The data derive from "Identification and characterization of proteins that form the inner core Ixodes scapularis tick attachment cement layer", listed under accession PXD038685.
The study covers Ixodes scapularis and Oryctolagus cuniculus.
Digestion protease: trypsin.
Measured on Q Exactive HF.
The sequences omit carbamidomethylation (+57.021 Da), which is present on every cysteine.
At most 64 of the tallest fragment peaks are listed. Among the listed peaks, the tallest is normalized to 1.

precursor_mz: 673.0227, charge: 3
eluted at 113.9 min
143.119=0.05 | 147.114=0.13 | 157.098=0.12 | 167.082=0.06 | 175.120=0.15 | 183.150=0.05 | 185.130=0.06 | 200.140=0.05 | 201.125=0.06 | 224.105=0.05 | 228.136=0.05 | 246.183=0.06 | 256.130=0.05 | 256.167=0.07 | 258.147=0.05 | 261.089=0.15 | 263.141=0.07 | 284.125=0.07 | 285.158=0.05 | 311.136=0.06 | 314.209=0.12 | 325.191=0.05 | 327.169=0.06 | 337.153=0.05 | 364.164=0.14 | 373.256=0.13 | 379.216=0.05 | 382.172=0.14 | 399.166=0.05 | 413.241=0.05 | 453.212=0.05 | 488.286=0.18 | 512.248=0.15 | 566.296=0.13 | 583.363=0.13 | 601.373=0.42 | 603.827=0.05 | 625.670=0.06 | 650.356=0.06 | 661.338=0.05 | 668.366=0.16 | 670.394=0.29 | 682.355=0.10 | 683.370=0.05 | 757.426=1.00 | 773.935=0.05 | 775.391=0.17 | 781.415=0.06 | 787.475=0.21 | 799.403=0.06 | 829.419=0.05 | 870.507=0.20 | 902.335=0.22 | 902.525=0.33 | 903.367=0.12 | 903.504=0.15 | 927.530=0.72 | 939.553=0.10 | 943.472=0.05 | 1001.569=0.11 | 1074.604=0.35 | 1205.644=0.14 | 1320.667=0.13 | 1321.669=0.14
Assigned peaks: 147.114: y1; 246.183: y2; 583.363: y5; 670.394: y6; 757.426: y7; 379.216: y7++; 870.507: y8; 927.530: y9; 1074.604: y10; 1205.644: y11; 1320.667: y12; 773.935: y14++; 943.472: b10; 224.105: b3-H2O; 311.136: b4-H2O; 382.172: b5-H2O; 453.212: b6-H2O; 566.296: b7-H2O; 185.130: int AL; 201.125: int IS; 256.130: int PSA; 256.167: int AAL; 258.147: int GIS; 327.169: int PSAA; 399.166: int SSSH; 413.241: int ALLD; 1321.669: y12 iso1
Leading candidate: SGPSAALLDMFGISSSHIVK
ID confidence: 0.99
Also possible: nothing close
Monoisotopic mass: 2016.0350 Da; Precursor error: +5.6 ppm; Explained intensity: 51%; Bonds covered: 11 of 19; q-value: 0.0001; Stretches of unproven order: S1-A6, S16-I18